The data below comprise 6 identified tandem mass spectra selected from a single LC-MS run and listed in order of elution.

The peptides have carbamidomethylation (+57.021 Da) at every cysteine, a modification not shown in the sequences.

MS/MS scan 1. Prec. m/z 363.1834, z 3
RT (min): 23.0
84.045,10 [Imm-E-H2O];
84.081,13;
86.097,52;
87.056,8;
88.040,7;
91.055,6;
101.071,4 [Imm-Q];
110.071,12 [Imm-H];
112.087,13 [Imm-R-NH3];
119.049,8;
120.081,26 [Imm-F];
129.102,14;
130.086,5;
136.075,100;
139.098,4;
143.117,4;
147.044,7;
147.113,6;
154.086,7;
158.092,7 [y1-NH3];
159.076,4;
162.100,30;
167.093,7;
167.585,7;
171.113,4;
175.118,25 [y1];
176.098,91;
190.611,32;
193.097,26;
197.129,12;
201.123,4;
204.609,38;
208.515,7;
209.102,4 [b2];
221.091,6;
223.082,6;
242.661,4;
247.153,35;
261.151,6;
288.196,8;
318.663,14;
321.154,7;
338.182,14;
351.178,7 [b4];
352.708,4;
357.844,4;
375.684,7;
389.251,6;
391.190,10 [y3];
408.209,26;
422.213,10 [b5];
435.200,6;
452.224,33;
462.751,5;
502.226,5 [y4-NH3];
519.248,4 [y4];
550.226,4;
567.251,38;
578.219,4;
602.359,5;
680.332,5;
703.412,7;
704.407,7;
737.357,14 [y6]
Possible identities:
#1 HAAAAFQSER (prob. 90%)
Mods: none
Calculated mass: 1086.5207 Da
Explained intensity: 17%
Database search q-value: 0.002
Organism: Amycolatopsis mediterranei

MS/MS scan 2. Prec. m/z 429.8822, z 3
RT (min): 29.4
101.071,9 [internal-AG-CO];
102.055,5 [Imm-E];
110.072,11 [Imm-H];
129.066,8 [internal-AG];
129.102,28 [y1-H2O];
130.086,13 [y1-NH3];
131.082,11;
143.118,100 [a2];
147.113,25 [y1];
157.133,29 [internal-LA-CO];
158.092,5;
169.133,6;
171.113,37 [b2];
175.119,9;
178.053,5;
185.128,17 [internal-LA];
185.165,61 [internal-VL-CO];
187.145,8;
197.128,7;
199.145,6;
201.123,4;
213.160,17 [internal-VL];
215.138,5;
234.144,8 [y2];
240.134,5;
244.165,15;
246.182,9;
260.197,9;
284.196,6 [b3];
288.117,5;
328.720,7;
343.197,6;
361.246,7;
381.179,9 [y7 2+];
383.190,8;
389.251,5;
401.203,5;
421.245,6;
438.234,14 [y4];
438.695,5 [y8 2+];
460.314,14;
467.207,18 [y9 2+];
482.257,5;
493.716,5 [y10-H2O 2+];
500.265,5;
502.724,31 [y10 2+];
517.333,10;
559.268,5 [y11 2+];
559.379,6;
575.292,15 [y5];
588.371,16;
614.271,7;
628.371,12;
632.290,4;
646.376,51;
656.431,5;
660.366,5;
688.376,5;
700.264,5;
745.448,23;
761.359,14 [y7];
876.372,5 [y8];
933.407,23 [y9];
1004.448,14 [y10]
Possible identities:
#1 AVLAGDGEHGFSK (prob. 99%)
Mods: none
Calculated mass: 1286.6255 Da
Explained intensity: 62%
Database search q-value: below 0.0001
Organism: Amycolatopsis mediterranei
Likely interfering peptide: EKTGTDPVVTLK (3+), giving y2 260.197, y3 361.246, y4 460.314, y5 559.379, b6 632.290, y6 656.431

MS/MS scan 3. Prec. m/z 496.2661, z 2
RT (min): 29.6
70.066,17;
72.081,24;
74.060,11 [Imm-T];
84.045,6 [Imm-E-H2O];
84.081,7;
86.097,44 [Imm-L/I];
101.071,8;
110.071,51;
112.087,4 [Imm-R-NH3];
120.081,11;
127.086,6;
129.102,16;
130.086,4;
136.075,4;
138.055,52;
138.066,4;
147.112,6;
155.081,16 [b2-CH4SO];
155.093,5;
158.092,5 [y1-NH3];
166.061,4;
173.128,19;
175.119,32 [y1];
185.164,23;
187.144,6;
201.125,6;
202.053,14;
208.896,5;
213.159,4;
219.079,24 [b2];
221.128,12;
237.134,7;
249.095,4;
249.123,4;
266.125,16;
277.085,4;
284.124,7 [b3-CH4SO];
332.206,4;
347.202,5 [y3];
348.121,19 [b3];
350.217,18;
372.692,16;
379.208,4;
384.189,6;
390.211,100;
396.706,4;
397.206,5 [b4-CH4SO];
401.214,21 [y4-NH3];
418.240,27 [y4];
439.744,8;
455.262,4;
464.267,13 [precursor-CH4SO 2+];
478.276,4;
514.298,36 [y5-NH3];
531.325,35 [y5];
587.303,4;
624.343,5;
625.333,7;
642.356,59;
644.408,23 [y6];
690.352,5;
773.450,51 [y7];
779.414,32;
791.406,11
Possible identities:
#1 AM[+15.9949]ELIATAR (prob. 99%)
Mods: oxidation on M2
Calculated mass: 990.5168 Da
Explained intensity: 38%
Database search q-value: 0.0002
Organism: Amycolatopsis mediterranei

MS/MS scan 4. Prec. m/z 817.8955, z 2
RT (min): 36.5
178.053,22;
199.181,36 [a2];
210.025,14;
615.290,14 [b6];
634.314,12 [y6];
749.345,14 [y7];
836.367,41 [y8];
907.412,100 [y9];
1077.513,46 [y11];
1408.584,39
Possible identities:
#1 LLDDTGIASDSTEAAR (prob. 90%)
Mods: none
Calculated mass: 1633.7795 Da
Explained intensity: 78%
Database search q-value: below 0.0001
Organism: Amycolatopsis mediterranei

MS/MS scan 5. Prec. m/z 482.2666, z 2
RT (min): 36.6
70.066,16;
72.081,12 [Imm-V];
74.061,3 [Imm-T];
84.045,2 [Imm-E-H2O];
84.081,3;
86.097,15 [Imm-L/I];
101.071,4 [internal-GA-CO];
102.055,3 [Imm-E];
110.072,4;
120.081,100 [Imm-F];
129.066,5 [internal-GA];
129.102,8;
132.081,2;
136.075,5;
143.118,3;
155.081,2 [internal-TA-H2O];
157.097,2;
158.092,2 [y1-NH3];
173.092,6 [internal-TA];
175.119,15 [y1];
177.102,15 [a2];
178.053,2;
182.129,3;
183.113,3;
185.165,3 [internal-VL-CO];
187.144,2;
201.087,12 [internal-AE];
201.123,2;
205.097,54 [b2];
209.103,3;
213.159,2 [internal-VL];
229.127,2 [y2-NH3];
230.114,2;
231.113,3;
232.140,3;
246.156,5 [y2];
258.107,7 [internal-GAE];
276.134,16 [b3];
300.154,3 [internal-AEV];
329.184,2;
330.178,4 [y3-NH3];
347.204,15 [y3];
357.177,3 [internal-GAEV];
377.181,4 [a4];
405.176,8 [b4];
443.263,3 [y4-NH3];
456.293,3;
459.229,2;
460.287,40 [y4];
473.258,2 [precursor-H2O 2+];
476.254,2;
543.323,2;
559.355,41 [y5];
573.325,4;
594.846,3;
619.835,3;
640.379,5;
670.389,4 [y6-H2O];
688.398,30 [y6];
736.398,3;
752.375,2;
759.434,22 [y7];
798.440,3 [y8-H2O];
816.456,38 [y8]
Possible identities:
#1 FGAEVLTAR (prob. 99%)
Mods: none
Calculated mass: 962.5185 Da
Explained intensity: 84%
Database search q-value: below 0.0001
Organism: Amycolatopsis mediterranei

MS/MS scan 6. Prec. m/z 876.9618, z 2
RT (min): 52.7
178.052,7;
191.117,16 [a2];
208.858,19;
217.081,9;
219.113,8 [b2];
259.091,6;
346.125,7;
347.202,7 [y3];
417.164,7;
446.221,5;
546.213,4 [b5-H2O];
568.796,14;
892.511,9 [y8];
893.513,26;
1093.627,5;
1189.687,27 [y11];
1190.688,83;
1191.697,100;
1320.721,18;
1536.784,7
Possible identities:
#1 AFSEEPSLGYVLLTAR (prob. 90%)
Mods: none
Calculated mass: 1751.9094 Da
Explained intensity: 19%
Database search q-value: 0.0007
Organism: Amycolatopsis mediterranei

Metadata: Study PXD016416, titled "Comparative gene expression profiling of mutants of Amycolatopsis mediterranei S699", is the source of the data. Taxon: Amycolatopsis mediterranei S699. Recorded for this sample: material: cells. Enzyme used for proteolysis: trypsin. Acquisition instrument: Q Exactive.